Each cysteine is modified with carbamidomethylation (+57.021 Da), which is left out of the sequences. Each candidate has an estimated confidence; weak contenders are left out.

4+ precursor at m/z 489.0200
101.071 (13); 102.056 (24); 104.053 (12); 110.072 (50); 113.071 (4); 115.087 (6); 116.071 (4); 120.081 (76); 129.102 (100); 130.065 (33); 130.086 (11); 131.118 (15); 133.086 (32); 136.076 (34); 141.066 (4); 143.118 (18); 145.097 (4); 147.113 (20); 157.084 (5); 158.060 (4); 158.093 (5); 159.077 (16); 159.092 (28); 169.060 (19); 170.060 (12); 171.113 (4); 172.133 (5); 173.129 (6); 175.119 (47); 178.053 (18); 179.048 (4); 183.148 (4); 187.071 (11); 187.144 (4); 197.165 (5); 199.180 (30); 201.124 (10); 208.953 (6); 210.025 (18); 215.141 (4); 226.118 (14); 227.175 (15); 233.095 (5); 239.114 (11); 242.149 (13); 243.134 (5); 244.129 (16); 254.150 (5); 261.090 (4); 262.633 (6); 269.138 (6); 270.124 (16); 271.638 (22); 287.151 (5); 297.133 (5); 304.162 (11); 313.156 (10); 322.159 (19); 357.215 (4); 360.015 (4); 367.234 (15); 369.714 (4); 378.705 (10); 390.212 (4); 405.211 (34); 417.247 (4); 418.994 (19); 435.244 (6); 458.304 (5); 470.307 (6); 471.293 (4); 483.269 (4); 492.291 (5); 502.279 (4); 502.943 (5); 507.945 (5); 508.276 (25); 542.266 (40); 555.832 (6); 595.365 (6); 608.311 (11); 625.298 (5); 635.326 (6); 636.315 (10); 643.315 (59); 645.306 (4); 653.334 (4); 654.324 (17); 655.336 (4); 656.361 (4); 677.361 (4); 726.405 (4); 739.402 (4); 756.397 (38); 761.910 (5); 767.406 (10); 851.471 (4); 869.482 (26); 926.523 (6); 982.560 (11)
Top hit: EGLIQWDKLLLTHTER at M+1
Confidence in the match: high
Close rivals: n/a
Modified residues: none; Formula: C88H142N24O26; Matched intensity: 39%; Protein's organism: Homo sapiens; Observed mass: 1952.051 Da (M+1 peak)
Fragment matches:
Q immonium 101.07
a(1) 102.06
H immonium 110.07
y(1)-NH3 158.09
a(2) 159.08
W immonium 159.09
b(2)-H2O 169.06
y(1) 175.12
b(2) 187.07
y(4)-H2O++ 262.63
y(4)++ 271.64
y(2) 304.16
y(5)-H2O++ 313.16
y(5)++ 322.16
internal-DKL 357.22
y(6)++ 378.71
y(3) 405.21
y(7)++ 435.24
y(8)-NH3++ 483.27
y(4) 542.27
y(9)++ 555.83
y(5)-H2O 625.30
y(5) 643.32
y(6) 756.40
y(12)-NH3++ 761.91
y(7)-H2O 851.47
y(7) 869.48
y(8) 982.56

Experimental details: Sampled organism(s): Homo sapiens. Experimental condition: material: peripheral blood mononuclear cells; treatment: inflammatory stimulation plus dexamethasone; extract: cytoplasmic proteins. Enzyme used for proteolysis: trypsin. Note that fragmentation was by HCD.